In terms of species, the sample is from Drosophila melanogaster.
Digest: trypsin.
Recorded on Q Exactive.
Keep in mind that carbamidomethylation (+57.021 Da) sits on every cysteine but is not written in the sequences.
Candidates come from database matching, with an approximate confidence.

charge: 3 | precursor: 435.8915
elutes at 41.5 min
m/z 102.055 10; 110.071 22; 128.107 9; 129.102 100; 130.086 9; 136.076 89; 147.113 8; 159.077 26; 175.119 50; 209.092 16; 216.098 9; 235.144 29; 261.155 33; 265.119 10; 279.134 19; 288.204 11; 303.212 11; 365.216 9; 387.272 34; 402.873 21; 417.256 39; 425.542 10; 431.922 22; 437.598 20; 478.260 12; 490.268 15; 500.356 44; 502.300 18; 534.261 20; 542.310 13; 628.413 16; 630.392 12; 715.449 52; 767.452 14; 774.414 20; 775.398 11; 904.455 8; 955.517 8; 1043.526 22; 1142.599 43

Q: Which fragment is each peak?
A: 102.055 [Imm-E] | 110.071 [Imm-H] | 136.076 [Imm-Y] | 175.119 [y1+] | 235.144 [a2+] | 288.204 [y2+] | 387.272 [y3+] | 502.300 [y4+] | 630.392 [y5+] | 767.452 [y6+] | 1043.526 [y8+] | 1142.599 [y9+]

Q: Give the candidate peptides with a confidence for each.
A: YVM(ox)EHKDVIR (very high)

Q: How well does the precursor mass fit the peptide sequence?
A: Taking 435.8922 as the calculated m/z, the error equals -1.6 ppm.

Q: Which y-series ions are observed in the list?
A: y1, y2, y3, y4, y5, y6, y8 and y9.